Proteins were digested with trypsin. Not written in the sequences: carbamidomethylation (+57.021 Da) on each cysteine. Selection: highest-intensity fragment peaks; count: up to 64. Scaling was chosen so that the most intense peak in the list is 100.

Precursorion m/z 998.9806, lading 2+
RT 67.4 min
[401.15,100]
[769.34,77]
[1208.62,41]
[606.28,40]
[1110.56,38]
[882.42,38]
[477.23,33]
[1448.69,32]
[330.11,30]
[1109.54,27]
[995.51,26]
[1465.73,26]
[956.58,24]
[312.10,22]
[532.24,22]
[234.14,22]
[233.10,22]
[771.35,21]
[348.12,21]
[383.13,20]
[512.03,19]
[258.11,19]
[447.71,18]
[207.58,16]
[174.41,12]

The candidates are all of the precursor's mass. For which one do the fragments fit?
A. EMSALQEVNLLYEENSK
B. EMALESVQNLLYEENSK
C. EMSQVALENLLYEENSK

A; EMSALQEVNLLYEENSK.

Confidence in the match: 0.99
Annotation:
  234.14 y2
  477.23 y4
  606.28 y5
  769.34 y6
  882.42 y7
  995.51 y8
  1109.54 y9
  1208.62 y10
  1465.73 y12
  348.12 b3
  532.24 b5
  1448.69 y12-NH3
  330.11 b3-H2O
  401.15 b4-H2O
  771.35 b7-H2O
  233.10 a2
  258.11 int(QE)
  1110.56 y9 M+1